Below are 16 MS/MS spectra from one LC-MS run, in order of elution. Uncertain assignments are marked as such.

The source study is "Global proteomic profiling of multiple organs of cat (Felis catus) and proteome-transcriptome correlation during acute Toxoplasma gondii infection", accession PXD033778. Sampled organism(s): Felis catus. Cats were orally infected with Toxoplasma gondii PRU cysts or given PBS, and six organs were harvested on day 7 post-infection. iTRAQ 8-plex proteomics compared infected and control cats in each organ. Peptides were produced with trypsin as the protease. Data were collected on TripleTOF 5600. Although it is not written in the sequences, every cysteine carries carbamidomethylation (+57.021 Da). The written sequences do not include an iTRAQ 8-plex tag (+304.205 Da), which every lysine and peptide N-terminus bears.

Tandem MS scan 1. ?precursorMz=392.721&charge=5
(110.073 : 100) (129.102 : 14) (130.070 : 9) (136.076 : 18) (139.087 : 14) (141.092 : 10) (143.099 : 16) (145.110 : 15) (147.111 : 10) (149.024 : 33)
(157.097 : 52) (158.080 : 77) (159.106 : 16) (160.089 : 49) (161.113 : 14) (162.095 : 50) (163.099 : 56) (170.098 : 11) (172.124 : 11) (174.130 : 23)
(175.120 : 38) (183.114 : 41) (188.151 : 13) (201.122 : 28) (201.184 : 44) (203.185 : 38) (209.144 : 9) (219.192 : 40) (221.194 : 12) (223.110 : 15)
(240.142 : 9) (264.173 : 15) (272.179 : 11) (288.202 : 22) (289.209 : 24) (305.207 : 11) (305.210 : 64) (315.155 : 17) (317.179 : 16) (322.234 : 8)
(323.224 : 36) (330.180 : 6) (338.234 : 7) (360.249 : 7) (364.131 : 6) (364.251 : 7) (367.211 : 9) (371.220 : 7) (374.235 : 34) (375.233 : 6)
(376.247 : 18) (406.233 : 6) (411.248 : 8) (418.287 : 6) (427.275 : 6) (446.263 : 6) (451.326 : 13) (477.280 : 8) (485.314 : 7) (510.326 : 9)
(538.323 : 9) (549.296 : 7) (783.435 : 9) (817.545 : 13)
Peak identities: none made
Interpretation: unidentified

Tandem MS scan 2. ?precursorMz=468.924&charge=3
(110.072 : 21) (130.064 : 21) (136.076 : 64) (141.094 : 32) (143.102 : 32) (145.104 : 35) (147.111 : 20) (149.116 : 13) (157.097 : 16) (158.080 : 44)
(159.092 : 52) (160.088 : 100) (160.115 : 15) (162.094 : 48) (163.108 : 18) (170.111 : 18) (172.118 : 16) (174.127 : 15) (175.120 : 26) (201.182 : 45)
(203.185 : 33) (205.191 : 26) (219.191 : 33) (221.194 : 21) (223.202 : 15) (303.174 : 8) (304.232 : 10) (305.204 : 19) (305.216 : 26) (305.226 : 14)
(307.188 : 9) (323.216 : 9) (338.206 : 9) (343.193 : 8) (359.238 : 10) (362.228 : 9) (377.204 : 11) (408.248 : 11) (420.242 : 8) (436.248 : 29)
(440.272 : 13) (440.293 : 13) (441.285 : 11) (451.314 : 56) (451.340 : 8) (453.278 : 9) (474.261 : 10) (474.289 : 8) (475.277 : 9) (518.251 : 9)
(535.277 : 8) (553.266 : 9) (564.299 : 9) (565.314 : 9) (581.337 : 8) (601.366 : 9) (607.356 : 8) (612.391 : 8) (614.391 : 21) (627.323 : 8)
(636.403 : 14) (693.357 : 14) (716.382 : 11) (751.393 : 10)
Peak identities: none made
Interpretation: no peptide assigned

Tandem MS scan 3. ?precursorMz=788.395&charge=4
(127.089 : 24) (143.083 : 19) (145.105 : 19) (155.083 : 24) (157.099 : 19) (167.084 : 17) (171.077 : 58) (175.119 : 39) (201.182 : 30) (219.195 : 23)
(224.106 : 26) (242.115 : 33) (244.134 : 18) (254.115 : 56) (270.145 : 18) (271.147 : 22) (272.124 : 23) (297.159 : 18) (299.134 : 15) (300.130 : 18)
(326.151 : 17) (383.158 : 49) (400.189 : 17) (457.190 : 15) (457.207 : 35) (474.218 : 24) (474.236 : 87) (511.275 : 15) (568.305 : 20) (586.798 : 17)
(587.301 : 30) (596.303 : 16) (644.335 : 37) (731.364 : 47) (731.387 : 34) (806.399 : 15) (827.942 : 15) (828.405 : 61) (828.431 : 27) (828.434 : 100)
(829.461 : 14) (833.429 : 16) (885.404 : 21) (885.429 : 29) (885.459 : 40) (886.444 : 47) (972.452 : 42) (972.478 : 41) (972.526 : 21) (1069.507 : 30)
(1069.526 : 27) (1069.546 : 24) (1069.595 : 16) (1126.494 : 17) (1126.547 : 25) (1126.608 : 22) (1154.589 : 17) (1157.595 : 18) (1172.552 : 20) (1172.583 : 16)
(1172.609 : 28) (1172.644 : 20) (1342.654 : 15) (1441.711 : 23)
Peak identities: none made
Interpretation: unidentified

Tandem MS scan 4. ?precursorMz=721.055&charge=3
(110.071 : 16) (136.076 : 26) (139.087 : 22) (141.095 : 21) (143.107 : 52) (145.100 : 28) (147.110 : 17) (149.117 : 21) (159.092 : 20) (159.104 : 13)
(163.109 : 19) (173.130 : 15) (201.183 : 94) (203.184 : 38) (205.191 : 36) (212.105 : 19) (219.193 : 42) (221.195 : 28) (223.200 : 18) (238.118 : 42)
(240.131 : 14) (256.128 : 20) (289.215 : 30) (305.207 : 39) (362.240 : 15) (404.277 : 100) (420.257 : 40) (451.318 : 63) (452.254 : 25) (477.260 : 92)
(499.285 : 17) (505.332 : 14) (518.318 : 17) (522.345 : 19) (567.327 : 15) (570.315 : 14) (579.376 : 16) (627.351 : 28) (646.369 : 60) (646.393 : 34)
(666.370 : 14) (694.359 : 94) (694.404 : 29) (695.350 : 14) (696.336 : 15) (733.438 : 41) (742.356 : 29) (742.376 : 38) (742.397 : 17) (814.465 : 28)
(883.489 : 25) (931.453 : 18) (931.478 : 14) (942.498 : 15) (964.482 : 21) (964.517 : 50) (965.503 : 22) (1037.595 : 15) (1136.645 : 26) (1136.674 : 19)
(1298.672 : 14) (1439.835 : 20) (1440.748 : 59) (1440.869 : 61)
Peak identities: none made
Interpretation: no peptide assigned

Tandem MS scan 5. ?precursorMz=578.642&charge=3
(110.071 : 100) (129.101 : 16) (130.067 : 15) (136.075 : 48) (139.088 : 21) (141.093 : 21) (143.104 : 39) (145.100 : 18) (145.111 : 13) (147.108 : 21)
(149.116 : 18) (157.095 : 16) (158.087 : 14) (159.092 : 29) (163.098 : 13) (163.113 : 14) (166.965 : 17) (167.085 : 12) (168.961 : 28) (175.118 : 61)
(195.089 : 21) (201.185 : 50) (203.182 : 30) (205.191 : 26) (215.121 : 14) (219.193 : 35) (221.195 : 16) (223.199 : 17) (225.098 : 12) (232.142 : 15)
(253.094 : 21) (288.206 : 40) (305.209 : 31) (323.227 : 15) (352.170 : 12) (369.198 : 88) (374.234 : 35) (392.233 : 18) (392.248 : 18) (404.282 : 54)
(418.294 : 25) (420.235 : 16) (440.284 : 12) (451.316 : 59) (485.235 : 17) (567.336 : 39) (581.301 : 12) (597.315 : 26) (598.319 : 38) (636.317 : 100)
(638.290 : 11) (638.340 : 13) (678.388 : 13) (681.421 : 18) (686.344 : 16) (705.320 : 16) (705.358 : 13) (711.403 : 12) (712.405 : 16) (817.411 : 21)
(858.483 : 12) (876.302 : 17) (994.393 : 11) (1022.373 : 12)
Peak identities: none made
Interpretation: unassigned

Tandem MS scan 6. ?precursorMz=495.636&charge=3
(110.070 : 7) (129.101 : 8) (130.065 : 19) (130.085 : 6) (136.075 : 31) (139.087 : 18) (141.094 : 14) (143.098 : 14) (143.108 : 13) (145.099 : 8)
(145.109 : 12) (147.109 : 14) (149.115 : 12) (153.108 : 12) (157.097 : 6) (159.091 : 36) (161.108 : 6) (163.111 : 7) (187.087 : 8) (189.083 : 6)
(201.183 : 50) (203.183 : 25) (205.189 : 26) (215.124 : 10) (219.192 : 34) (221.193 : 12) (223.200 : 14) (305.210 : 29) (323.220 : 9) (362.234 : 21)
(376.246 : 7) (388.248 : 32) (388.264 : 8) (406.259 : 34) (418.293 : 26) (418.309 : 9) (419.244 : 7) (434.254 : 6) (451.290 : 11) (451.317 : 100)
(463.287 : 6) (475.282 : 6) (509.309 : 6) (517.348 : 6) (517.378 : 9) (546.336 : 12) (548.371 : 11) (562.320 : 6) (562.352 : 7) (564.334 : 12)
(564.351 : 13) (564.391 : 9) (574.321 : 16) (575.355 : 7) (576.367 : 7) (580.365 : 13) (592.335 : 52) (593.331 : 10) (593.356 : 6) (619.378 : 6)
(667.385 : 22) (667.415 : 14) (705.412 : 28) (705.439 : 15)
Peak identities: none made
Interpretation: no peptide assigned

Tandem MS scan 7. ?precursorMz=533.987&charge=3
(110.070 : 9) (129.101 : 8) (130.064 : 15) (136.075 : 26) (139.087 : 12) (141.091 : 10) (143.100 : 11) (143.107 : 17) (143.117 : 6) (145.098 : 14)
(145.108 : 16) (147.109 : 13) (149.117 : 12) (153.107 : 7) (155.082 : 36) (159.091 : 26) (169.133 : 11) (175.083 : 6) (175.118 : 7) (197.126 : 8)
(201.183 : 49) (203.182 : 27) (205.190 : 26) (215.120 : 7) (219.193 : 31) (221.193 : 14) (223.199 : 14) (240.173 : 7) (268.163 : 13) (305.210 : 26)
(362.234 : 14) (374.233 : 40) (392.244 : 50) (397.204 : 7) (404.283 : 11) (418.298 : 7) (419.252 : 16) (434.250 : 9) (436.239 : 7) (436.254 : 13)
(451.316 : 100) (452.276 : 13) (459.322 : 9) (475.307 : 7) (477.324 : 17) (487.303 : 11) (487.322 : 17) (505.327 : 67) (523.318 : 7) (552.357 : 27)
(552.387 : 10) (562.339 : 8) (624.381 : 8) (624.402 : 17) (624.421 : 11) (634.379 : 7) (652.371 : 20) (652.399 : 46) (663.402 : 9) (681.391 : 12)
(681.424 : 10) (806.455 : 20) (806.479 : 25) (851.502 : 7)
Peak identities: {"451.316": "y1", "552.357": "y2", "851.502": "y5", "392.244": "b1", "505.327": "b2", "652.399": "b3", "806.479": "b5", "663.402": "y3-H2O", "487.322": "b2-H2O", "634.379": "b3-H2O", "624.402": "a3", "268.163": "PGL internal", "397.204": "PGLE internal", "305.210": "cleaved tag"}
Interpretation: SLFPGLETK (prob. 0.90)
Intensity explained: 37%
Organism: Felis catus
Residues whose order the peaks leave open: L6-E7

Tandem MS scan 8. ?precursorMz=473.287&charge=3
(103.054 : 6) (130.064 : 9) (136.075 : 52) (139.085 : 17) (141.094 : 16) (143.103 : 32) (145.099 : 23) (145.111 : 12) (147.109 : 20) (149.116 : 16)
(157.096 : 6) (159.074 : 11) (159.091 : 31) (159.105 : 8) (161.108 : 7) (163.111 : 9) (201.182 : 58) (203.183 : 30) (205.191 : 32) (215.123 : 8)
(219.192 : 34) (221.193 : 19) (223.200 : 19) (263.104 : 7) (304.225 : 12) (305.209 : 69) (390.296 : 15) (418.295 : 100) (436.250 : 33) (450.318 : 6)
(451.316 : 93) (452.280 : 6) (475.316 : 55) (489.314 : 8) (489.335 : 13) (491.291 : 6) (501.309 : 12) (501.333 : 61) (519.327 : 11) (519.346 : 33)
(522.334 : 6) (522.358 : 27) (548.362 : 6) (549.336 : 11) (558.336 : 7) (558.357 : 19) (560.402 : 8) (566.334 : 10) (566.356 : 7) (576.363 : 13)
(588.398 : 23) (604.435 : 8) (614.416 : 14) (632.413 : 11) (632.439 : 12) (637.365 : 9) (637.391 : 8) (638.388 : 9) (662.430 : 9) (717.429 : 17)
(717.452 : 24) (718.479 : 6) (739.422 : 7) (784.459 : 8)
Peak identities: none made
Interpretation: not identified

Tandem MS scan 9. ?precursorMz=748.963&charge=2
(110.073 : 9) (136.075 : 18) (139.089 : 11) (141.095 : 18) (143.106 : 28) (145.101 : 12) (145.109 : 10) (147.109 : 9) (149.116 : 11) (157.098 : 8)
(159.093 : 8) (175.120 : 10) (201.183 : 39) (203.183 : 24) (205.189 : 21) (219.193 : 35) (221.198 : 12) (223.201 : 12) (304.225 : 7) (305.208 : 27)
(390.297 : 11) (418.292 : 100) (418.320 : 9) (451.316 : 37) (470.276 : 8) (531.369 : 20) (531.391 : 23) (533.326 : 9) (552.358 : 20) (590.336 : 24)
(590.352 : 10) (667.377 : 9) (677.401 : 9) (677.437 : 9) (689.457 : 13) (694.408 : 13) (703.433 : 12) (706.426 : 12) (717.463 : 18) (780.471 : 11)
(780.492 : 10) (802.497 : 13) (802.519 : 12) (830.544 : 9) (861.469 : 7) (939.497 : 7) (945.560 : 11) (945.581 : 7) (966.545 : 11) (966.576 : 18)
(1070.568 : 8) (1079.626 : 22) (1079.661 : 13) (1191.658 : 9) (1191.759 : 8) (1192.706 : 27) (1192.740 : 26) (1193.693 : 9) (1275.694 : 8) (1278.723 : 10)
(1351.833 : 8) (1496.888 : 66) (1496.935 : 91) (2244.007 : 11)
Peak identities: {"451.316": "y1", "552.358": "y2", "667.377": "y3", "780.471": "y4", "966.545": "y5", "1079.626": "y6", "418.292": "b1", "531.369": "b2", "717.463": "b3", "830.544": "b4", "945.581": "b5", "390.297": "a1", "689.457": "a3", "159.093": "Imm-W", "305.208": "cleaved tag"}
Interpretation: LLWIDTK (prob. 0.90)
Intensity explained: 29%
Residues whose order the peaks leave open: none

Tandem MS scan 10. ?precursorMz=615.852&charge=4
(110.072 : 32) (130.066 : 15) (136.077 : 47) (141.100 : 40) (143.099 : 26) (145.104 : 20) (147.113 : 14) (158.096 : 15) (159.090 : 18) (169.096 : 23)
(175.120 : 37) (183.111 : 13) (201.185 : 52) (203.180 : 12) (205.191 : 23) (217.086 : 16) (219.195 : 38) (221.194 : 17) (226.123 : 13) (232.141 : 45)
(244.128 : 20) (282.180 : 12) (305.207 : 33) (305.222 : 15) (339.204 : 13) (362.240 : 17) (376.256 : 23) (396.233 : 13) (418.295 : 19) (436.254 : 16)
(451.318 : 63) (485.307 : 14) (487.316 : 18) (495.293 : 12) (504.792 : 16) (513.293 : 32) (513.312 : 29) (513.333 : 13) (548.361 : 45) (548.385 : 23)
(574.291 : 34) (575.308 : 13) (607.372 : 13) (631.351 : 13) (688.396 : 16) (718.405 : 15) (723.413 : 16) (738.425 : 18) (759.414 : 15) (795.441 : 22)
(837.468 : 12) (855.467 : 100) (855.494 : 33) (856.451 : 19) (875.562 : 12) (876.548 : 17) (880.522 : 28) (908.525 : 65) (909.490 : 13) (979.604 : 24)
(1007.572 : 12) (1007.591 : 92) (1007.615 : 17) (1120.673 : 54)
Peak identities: none made
Interpretation: no reliable match

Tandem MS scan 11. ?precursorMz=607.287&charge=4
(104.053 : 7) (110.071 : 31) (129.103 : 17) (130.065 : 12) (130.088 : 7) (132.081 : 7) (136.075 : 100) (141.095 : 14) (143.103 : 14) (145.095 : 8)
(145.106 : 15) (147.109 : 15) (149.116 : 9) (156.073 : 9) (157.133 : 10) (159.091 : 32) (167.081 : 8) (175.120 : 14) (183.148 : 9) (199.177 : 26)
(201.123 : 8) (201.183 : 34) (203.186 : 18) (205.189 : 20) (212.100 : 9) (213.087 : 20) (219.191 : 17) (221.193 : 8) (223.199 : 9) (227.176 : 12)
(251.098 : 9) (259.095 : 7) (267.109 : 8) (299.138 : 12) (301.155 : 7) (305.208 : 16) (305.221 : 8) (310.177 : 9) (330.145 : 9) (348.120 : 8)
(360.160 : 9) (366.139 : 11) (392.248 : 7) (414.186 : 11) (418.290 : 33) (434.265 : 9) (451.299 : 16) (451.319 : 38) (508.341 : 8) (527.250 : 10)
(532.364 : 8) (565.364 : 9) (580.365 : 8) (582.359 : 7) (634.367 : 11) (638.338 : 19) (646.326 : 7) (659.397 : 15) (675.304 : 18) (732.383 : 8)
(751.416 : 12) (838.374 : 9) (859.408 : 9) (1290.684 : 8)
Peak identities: none made
Interpretation: no reliable match

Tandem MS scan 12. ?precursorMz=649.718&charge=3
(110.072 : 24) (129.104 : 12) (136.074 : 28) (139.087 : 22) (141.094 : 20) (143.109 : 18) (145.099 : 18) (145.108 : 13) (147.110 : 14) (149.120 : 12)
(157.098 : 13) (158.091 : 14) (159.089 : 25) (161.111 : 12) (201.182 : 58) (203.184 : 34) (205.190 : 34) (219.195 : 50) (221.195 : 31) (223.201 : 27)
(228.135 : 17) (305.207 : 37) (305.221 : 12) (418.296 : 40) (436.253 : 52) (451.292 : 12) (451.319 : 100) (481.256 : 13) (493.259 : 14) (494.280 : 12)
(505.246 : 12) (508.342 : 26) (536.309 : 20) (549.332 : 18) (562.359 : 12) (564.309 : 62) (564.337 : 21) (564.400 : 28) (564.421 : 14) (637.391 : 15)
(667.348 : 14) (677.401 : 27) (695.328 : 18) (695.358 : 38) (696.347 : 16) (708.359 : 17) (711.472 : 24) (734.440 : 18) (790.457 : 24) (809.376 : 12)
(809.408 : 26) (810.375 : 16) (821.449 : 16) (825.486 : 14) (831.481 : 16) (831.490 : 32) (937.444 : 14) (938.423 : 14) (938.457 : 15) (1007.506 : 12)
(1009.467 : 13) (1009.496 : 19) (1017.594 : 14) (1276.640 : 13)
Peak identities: {"451.319": "y1", "637.391": "y3", "734.440": "y4", "831.490": "y5", "418.296": "b1", "549.332": "b2", "677.401": "b3", "1017.594": "b6", "562.359": "y2-H2O"}
Interpretation: IMQLLNVPPGEK (prob. 0.90)
Intensity explained: 19%
Organism: Felis catus
Residues whose order the peaks leave open: L4-N6, G10-E11

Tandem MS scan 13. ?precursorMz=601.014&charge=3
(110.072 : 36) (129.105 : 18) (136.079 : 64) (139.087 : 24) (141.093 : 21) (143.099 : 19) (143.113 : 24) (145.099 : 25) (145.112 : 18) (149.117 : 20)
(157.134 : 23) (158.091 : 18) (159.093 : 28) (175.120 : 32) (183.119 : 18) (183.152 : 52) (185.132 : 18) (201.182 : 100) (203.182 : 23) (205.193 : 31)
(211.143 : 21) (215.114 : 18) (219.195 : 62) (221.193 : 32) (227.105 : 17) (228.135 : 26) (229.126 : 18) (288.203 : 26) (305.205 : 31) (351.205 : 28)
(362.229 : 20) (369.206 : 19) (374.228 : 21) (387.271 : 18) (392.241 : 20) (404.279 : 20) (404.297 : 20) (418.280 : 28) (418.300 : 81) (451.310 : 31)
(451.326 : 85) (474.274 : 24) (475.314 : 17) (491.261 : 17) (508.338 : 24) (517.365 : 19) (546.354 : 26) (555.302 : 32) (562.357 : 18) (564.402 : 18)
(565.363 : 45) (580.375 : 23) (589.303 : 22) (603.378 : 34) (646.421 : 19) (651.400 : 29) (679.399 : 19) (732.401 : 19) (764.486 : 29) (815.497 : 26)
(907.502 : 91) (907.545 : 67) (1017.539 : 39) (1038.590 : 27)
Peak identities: none made
Interpretation: no confident match

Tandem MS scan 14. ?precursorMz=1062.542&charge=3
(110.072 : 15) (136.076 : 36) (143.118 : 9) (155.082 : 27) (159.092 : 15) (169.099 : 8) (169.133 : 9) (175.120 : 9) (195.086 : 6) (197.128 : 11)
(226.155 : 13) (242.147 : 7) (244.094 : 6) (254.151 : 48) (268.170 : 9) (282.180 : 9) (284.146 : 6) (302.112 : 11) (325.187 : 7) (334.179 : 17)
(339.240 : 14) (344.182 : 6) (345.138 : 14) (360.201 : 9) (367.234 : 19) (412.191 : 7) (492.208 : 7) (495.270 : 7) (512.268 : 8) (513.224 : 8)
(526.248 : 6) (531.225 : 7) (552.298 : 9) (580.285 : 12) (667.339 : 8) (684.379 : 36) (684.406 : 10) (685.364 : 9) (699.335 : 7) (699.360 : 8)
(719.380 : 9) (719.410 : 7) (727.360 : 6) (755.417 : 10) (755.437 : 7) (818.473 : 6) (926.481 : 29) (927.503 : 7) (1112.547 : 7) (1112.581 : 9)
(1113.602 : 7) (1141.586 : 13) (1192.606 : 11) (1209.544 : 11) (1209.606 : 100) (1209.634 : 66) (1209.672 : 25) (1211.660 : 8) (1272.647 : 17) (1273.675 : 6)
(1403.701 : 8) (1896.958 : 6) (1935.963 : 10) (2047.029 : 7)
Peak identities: none made
Interpretation: no peptide assigned

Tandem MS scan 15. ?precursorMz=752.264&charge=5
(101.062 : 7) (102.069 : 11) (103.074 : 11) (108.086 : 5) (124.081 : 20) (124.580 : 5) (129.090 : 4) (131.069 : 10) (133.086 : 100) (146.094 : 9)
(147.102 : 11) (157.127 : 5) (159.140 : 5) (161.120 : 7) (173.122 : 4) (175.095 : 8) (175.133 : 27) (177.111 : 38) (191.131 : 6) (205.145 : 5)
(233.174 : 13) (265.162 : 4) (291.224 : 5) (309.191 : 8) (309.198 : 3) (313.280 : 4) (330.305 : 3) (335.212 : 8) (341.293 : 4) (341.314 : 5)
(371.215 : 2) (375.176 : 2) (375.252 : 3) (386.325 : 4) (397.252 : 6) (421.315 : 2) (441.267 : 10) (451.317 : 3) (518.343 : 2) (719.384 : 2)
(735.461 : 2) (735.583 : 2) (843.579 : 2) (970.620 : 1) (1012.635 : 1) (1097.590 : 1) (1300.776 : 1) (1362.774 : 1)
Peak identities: none made
Interpretation: no confident match

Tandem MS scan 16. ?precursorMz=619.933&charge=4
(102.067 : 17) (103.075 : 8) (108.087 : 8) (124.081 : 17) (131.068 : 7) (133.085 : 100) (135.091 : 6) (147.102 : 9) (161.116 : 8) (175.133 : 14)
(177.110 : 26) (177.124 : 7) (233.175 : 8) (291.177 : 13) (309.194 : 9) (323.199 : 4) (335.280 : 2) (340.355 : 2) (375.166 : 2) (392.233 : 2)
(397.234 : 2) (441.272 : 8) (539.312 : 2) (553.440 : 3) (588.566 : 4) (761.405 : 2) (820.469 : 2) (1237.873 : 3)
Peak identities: none made
Interpretation: no peptide assigned